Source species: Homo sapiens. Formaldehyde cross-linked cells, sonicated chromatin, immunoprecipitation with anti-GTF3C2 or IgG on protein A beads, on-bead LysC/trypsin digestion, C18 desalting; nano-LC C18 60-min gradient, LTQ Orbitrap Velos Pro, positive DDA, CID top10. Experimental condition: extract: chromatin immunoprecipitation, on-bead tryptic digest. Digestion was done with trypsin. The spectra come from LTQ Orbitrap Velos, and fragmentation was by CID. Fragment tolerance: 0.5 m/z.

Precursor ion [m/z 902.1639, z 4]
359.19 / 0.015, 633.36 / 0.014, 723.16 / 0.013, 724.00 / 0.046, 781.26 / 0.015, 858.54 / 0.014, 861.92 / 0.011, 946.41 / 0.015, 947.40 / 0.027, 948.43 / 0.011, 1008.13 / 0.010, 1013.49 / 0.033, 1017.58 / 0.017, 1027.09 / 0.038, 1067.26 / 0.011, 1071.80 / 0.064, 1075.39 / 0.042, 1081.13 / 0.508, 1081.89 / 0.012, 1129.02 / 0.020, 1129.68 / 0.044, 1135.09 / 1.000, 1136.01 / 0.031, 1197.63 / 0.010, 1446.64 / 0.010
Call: KYDFYINVC[+57.0215]GPVSVSPC[+57.0215]QPDSGAC[+57.0215]QVAKSDEK
Probability: 0.60
Neutral mass: 3604.626 Da
Fragment matches: y20^2 (1075.39)